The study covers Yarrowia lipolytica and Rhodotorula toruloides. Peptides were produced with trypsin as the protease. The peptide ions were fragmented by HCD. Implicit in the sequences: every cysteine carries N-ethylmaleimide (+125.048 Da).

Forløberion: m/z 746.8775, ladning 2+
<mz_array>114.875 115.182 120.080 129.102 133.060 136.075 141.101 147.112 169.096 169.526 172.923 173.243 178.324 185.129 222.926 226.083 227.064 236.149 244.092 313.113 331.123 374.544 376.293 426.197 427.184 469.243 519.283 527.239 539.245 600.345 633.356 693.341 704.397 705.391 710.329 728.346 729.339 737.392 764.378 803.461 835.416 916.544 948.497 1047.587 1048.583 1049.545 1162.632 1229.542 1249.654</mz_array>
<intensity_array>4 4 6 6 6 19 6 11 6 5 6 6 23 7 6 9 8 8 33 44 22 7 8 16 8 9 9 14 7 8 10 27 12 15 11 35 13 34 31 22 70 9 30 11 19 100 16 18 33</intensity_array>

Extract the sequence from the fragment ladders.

Charge 2+ and m/z 746.8775 put the neutral mass of the precursor at 1491.740 Da.

Take water plus a proton (19.018) as the start and read the y series from the C-terminus:
y1 147.112: +128.094 = K
y ion 519.283: +372.171 = maybe W + W
y ion 693.341: +174.058 = maybe S + S
y ion 764.378: +71.037 = A
y ion 835.416: +71.038 = A
y ion 948.497: +113.081 = L/I
y ion 1049.545: +101.048 = T
y ion 1162.632: +113.087 = L/I
y ion 1249.654: +87.022 = S
Gap from the last y ion to MH+: 243.09 = a gap that could be D + Q, or E + N, or G + W

b ions: N-terminus first, starting mass one proton (1.007):
b2 244.092: +243.085 = a gap that could be D + Q, or E + N, or G + W
b3 331.123: +87.031 = S

That gives [243.085]SLTLAA[174.058][372.171]K; these steps do not settle the rest. L is written for L/I.

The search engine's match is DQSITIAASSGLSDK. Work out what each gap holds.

Gap 243.085 -> DQ (243.086)
Gap 174.058 -> SS (174.064)
Gap 372.171 -> GLSD (372.164)
Its calculated mass is 1491.742 Da, and the precursor gives 1491.740.

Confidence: 0.99
Matched peaks: 129.102 -> y_1-H2O, 147.112 -> y_1, 185.129 -> internal IA, 226.083 -> b_2-H2O, 227.064 -> b_2-NH3, 244.092 -> b_2, 313.113 -> b_3-H2O, 331.123 -> b_3, 426.197 -> b_4-H2O, 427.184 -> b_4-NH3, 519.283 -> y_5, 527.239 -> b_5-H2O, 693.341 -> y_7, 764.378 -> y_8, 835.416 -> y_9, 948.497 -> y_10, 1049.545 -> y_11, 1162.632 -> y_12, 1249.654 -> y_13